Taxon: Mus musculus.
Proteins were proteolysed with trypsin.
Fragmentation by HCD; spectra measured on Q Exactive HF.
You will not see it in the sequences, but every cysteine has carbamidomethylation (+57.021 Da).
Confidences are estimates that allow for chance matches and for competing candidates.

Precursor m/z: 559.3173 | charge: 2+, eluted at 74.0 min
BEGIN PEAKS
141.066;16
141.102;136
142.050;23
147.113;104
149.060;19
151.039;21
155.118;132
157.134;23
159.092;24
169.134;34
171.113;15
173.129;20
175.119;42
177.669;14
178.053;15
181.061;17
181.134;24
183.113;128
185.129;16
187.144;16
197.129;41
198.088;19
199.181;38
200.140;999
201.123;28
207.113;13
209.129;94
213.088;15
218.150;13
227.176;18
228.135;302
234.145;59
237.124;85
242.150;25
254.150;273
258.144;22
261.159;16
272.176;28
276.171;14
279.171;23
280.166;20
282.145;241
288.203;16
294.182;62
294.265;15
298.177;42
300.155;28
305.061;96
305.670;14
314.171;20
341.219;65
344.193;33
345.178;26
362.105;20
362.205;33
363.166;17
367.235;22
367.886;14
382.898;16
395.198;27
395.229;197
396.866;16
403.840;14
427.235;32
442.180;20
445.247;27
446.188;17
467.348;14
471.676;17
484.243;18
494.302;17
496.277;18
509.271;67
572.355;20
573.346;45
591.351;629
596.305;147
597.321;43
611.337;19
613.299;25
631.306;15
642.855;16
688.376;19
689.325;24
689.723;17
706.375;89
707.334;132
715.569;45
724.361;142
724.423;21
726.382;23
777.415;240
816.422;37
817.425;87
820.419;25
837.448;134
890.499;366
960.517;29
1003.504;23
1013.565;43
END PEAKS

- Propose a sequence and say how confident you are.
  NIIADPVTFK [firm]

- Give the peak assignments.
  200.140 -> a2 | 591.351 -> y5 | 890.499 -> y8 | 228.135 -> b2 | 777.415 -> y7 | 395.229 -> y3 | 183.113 -> internal-VT-H2O | 147.113 -> y1 | 706.375 -> y6 | 509.271 -> b5-H2O | 341.219 -> b3 | 294.182 -> y2 | 573.346 -> y5-H2O | 298.177 -> internal-PVT | 197.129 -> internal-PV | 199.181 -> internal-II-CO | 169.134 -> internal-PV-CO | 201.123 -> internal-VT | 300.155 -> internal-IAD | 445.247 -> internal-PVTF | 345.178 -> y6-NH3++ | 157.134 -> internal-IA-CO | 280.166 -> internal-PVT-H2O | 173.129 -> internal-VT-CO | 227.176 -> internal-II | 494.302 -> y4 | 185.129 -> internal-IA | 213.088 -> internal-DP | 276.171 -> y2-H2O